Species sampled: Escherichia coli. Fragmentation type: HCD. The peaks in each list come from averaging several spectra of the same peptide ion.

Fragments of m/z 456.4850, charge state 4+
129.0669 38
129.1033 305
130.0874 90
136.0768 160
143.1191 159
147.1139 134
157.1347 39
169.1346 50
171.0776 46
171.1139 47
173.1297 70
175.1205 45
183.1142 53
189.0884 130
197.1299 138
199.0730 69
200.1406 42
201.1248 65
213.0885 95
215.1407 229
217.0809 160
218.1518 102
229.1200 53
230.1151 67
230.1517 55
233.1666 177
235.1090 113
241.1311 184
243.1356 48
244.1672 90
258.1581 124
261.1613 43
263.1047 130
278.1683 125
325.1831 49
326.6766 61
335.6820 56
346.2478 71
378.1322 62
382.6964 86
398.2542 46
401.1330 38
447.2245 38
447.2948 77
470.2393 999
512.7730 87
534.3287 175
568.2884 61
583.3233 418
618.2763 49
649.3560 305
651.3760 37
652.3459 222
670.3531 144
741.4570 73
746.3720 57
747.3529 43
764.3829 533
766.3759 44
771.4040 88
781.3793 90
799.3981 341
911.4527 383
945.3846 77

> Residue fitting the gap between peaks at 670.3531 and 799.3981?
A difference of 129.0450 is observed; it matches glutamate (E), residue mass 129.0426.

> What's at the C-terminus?
Lysine (K).

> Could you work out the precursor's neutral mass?
By the relation M = (m/z − 1.00728) × 4, M is 1821.911 Da.

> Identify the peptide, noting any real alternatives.
TRPDLSEIFDDSTKAK
Probability correct: 99%

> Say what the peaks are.
147.11 is y1, 218.15 is y2, 346.25 is y3, 447.29 is y4, 534.33 is y5, 649.36 is y6, 325.18 is y6++, 764.38 is y7, 382.70 is y7++, 911.45 is y8, 512.77 is y9++, 258.16 is b2, 470.24 is b4, 583.32 is b5, 670.35 is b6, 335.68 is b6++, 799.40 is b7, 129.10 is y1-H2O, 130.09 is y1-NH3, 200.14 is y2-H2O, 201.12 is y2-NH3, 746.37 is y7-H2O, 747.35 is y7-NH3, 447.22 is y8-H2O++, 568.29 is y10-H2O++, 241.13 is b2-NH3, 652.35 is b6-H2O, 326.68 is b6-H2O++, 771.40 is a7, 171.08 is int. ST-H2O, 189.09 is int. ST, 199.07 is int. SE-H2O, 213.09 is int. PD, 215.14 is int. EI-CO, 217.08 is int. SE, 229.12 is int. DL, 230.15 is int. TK, 233.17 is int. IF-CO, 235.11 is int. FD-CO, 243.14 is int. EI, 261.16 is int. IF, 263.10 is int. FD, 378.13 is int. FDD

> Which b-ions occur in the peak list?
b2, b4, b5, b6 and b7.

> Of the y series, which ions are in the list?
y1, y2, y3, y4, y5, y6, y7, y8 and y9.